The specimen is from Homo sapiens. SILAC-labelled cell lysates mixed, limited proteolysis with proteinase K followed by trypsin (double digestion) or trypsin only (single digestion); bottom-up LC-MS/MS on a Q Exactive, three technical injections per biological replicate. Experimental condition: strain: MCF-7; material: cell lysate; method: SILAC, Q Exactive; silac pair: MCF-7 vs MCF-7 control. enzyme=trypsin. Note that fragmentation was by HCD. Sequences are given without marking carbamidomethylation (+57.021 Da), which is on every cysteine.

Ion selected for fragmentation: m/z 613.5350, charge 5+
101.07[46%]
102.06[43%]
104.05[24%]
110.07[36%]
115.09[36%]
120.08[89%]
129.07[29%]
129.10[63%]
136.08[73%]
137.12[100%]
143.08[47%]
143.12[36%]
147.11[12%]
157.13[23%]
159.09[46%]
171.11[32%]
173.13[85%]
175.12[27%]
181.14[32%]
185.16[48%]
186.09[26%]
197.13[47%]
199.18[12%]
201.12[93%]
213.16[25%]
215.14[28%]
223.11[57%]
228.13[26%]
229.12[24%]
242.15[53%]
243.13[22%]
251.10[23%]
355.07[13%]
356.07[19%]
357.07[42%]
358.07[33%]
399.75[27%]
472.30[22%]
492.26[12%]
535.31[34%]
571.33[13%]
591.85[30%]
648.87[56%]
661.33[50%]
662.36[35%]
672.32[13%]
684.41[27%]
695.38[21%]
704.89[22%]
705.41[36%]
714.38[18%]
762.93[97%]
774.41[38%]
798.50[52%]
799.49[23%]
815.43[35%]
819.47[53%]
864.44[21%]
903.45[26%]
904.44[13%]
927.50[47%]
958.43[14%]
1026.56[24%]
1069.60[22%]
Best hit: AAVAGEDGRMIAGQVLDINLAAEPKVNRGK, 0.90
Modifications: none | Elemental formula: C130H223N41O42S | Theoretical neutral mass: 3062.6295 Da | Protein match: Heterogeneous nuclear ribonucleoproteins C1/C2 (HNRNPC, P07910) | Species: Homo sapiens | Observed mass: 3062.639 Da
What each peak is: 762.93: y14++ | 129.10: y1-H2O | 648.87: y12++ | 819.47: y15++ | 242.15: b3 | 798.50: y7 | 143.08: b2 | 101.07: imm(Q) | 102.06: imm(E) | 115.09: a2 | 705.41: y13++ | 535.31: y10++ | 591.85: y11++ | 399.75: y7++ | 684.41: y6-NH3 | 228.13: VAG internal | 104.05: imm(M) | 1069.60: y10 | 958.43: b10 | 147.11: y1